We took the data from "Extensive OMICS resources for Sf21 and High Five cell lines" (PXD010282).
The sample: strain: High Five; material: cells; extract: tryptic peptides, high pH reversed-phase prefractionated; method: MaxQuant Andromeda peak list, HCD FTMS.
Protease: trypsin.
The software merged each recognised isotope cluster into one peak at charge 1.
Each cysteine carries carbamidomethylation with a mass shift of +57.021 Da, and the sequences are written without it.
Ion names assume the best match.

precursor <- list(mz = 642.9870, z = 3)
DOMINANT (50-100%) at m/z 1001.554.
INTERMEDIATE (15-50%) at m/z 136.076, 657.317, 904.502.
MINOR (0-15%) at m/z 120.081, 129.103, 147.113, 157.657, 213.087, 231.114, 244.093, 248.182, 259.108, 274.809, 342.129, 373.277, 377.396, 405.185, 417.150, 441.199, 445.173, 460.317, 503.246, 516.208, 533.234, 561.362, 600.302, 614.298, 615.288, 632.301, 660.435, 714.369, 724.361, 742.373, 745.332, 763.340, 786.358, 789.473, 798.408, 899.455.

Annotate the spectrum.
147.113 (y1+); 373.277 (y3+); 460.317 (y4+); 561.362 (y5+); 660.435 (y6+); 789.473 (y7+); 904.502 (y8+); 1001.554 (y9+); 600.302 (y16+++); 533.234 (b5+); 632.301 (b6+); 763.340 (b7+); 129.103 (y1-H2O+); 259.108 (b2-NH3+); 445.173 (b4-NH3+); 516.208 (b5-NH3+); 614.298 (b6-H2O+); 615.288 (b6-NH3+); 745.332 (b7-H2O+); 213.087 (internal-PD); 342.129 (internal-PDE); 441.199 (internal-PDEV); 120.081 (Imm-F); 136.076 (Imm-Y)

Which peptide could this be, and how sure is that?
QFEGAVMYPDEVTSLLK (almost certain, 99%)